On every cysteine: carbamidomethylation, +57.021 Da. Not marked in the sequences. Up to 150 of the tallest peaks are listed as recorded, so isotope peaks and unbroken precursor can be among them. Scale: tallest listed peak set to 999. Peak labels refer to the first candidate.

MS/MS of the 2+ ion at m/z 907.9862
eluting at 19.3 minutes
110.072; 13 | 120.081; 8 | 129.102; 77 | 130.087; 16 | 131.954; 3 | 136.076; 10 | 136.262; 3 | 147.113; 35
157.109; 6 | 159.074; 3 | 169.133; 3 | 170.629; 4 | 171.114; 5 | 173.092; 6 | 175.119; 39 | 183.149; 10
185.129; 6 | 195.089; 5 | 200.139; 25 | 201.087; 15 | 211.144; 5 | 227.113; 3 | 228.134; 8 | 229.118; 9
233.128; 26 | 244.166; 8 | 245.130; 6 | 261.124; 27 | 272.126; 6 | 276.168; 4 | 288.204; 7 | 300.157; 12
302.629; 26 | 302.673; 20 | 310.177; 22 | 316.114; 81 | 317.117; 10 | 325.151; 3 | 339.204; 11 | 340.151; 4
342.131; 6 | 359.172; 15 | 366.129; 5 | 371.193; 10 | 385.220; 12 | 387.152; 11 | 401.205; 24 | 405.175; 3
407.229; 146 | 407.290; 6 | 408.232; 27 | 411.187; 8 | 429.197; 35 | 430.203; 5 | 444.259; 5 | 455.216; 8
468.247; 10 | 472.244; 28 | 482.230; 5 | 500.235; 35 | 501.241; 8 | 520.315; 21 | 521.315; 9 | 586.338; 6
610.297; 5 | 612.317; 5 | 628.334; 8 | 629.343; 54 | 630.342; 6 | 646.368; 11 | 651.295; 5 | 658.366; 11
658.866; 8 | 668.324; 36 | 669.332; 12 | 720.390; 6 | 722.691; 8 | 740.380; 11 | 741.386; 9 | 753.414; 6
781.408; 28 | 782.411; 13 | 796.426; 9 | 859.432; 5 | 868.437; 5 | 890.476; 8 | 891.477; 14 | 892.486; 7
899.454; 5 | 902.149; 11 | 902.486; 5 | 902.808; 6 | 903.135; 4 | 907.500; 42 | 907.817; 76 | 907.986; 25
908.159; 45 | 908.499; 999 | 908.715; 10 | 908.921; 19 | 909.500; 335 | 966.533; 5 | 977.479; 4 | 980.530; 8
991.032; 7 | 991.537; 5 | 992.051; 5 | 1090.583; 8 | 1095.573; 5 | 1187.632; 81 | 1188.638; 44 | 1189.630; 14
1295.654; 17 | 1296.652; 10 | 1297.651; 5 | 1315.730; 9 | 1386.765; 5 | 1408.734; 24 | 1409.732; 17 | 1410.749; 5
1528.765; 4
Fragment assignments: 147.113 = y1+ +K; 310.177 = y2+ +Y; 407.229 = y3+ +P; 520.315 = y4+ +I; 720.390 = y6+ +AE; 1090.583 = y9+ +LQE; 1187.632 = y10+ +P; 1315.730 = y11+ +K; 658.366 = y11++; 1386.765 = y12+ +A; 201.087 = b2+ +AE; 316.114 = b3+ +D; 429.197 = b4+ +L; 500.235 = b5+ +A; 628.334 = b6+ +K; 966.533 = b9+ +PLQ; 1095.573 = b10+ +E; 1295.654 = b12+ +AE; 1408.734 = b13+ +I; 129.102 = y1-H2O+; 130.087 = y1-NH3+; 411.187 = b4-H2O+; 482.230 = b5-H2O+; 173.092 = a2+; 401.205 = a4+; 472.244 = a5+; 907.986 = precursor++; 183.149 = internal PL-CO; 185.129 = internal LA; 200.139 = internal AK; 211.144 = internal PL; 229.118 = internal DL; 233.128 = internal PY-CO; 261.124 = internal PY; 300.157 = internal DLA; 339.204 = internal PLQ; 371.193 = internal LQE; 468.247 = internal PLQE; 668.324 = internal PLQEAE; 136.076 = Y immonium; 317.117 = b3+ iso1; 408.232 = y3+ iso1; 430.203 = b4+ iso1; 501.241 = b5+ iso1; 521.315 = y4+ iso1; 658.866 = y11++ iso1; 669.332 = internal PLQEAE iso1; 1188.638 = y10+ iso1; 1296.652 = b12+ iso1; 1297.651 = b12+ iso2; 1409.732 = b13+ iso1
Assignment: AEDLAKPLQEAEIPYK
Confidence: 99%
Modified residues: none; Precursor error: +6.4 ppm; Bond coverage: 12 of 15; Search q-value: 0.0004; Source protein: UspA domain-containing protein (LOC100824886, I1GTM0); Residues: 134-149; Precursor neutral mass: 1813.958 Da

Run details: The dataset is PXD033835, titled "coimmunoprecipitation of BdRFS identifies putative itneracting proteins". The sample under study is from Brachypodium distachyon. Experimental condition: material: leaf; health: healthy; extract: co-immunoprecipitation eluate, in-gel trypsin digest. enzyme=trypsin. The instrument was Q Exactive HF, and the fragmentation method was HCD.